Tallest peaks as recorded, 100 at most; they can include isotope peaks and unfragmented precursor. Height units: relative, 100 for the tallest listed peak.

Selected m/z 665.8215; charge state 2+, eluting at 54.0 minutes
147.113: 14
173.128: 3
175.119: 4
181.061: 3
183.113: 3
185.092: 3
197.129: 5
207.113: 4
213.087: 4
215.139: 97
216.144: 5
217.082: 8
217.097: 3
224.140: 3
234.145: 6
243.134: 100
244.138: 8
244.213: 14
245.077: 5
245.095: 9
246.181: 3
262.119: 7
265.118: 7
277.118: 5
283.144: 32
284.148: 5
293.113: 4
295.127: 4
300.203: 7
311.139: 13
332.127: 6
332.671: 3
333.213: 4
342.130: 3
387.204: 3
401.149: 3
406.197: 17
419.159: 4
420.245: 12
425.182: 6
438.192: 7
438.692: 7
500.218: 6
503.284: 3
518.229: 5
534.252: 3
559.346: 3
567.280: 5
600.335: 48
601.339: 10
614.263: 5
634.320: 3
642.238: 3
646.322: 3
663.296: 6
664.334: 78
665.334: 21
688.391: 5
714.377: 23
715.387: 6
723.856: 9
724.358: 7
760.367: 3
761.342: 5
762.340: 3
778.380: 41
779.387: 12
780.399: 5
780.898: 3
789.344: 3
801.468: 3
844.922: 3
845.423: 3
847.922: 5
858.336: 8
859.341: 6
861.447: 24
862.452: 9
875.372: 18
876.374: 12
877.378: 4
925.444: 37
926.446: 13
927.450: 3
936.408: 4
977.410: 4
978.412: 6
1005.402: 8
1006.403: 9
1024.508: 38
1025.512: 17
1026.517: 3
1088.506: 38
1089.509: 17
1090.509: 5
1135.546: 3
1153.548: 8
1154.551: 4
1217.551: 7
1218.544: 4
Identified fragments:
  147.113 y1
  246.181 y2
  333.213 y3
  420.245 y4
  567.280 y5
  332.671 y6++
  778.380 y7
  925.444 y8
  1088.506 y9
  1217.551 y10
  243.134 b2
  406.197 b3
  503.284 y5-CH4SO
  600.335 y6-CH4SO
  646.322 y6-H2O
  714.377 y7-CH4SO
  760.367 y7-H2O
  761.342 y7-NH3
  861.447 y8-CH4SO
  1024.508 y9-CH4SO
  1153.548 y10-CH4SO
  215.139 a2
  245.095 int(PM[+15.9949])
  262.119 int(FN)
  265.118 int(EY-CO)
  283.144 int(YF-CO)
  293.113 int(EY)
  311.139 int(YF)
  332.127 int(PM[+15.9949]S)
  419.159 int(PM[+15.9949]SS)
  425.182 int(YFN)
  518.229 int(PM[+15.9949]SSV)
  216.144 a2 isotope
  244.138 b2 isotope
  284.148 int(YF-CO) isotope
  601.339 y6-CH4SO isotope
  715.387 y7-CH4SO isotope
  762.340 y7-NH3 isotope
  779.387 y7 isotope
  862.452 y8-CH4SO isotope
  926.446 y8 isotope
  927.450 y8 2nd isotope
  1025.512 y9-CH4SO isotope
  1026.517 y9-CH4SO 2nd isotope
  1089.509 y9 isotope
  1090.509 y9 2nd isotope
  1154.551 y10-CH4SO isotope
Best hit: LEYFNPM[+15.9949]SSVK (prob. 99%)
Modifications: oxidation on M7
Theoretical neutral mass: 1329.6275 Da
Precursor mass error: +0.7 ppm
Matched intensity: 67%
Bond coverage: 10 of 10
Measured neutral mass: 1329.628 Da
Probable co-eluting peptide: DEFGTHNGFIPDENGESK (3+), giving y2 234.145, b2 245.077, y5 534.252, y6 663.296, b8 858.336, y8 875.372, b9 1005.402

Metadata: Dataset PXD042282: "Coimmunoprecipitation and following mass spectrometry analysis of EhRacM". Sample source (organism): Entamoeba histolytica HM-1:IMSS. The sample: strain: HM-1:IMSS; material: trophozoites; genotype: empty vector (pEhEx-HA mock); treatment: DSP crosslinking; medium: BIS medium; extract: anti-HA co-immunoprecipitation eluate. Digested with trypsin. The peptides were measured on Orbitrap Fusion Lumos.